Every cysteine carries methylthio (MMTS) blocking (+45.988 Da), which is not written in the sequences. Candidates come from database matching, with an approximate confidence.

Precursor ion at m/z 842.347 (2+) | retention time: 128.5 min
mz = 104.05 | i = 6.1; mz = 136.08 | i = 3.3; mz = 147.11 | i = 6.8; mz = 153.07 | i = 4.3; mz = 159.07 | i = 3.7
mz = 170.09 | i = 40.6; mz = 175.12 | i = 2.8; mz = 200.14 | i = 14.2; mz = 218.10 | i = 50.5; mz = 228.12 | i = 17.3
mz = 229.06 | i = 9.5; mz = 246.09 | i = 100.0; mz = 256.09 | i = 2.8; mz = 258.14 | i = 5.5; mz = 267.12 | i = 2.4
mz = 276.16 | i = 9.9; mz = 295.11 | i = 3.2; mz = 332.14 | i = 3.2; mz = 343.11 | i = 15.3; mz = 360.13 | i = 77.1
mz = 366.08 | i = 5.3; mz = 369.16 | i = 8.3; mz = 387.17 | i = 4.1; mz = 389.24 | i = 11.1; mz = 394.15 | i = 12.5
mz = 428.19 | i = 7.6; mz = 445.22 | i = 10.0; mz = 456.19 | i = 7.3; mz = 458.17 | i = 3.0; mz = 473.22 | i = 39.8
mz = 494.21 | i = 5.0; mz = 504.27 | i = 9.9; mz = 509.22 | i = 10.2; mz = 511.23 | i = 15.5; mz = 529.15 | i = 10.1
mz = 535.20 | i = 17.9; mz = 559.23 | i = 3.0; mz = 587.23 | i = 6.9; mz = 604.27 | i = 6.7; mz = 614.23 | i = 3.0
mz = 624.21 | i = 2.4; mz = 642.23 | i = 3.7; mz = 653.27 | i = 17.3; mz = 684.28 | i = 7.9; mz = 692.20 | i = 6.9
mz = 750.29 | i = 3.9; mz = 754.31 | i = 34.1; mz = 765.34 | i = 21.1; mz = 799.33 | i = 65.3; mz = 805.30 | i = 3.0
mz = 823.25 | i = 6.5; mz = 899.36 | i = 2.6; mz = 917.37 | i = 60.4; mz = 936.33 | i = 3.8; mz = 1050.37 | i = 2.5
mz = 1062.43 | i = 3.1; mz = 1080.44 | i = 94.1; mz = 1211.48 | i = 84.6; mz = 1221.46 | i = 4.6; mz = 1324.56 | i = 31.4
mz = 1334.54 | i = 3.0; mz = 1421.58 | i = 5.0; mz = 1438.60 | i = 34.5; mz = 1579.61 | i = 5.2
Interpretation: NMNLMYYTCDIEK
Certainty: 0.99
PTMs: only the fixed ones; Formula: C71H110N16O23S4; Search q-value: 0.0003; Protein: Venom allergen/ancylostoma secreted protein-like 7 isoform 1 (G4XWX4); Protein's organism: Heligmosomoides polygyrus; Stretches of unproven order: N1-M2
Fragment annotation:
104.05,imm. M
136.08,imm. Y
147.11,y1
218.10,a2
246.09,b2
258.14,y2-H2O
267.12,int(MY-CO)
276.16,y2
295.11,int(MY)
332.14,a3
343.11,b3-NH3
360.13,b3
366.08,int(TCD)
389.24,y3
445.22,a4
456.19,b4-NH3
458.17,int(MYY)
473.22,b4
504.27,y4
587.23,b5-NH3
653.27,y5
750.29,b6-NH3
754.31,y6
899.36,y7-H2O
917.37,y7
1062.43,y8-H2O
1080.44,y8
1211.48,y9
1324.56,y10
1421.58,y11-NH3
1438.60,y11

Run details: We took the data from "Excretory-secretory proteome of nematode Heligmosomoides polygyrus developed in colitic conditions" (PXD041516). The sample derives from Heligmosomoides polygyrus bakeri. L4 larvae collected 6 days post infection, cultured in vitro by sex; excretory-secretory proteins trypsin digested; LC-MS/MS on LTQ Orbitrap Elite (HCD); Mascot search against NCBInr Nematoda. Sample details: material: excretory-secretory products; time: L4 stage (6 days post infection). The protein sample was treated with trypsin for digestion. Instrument = LTQ Orbitrap Elite.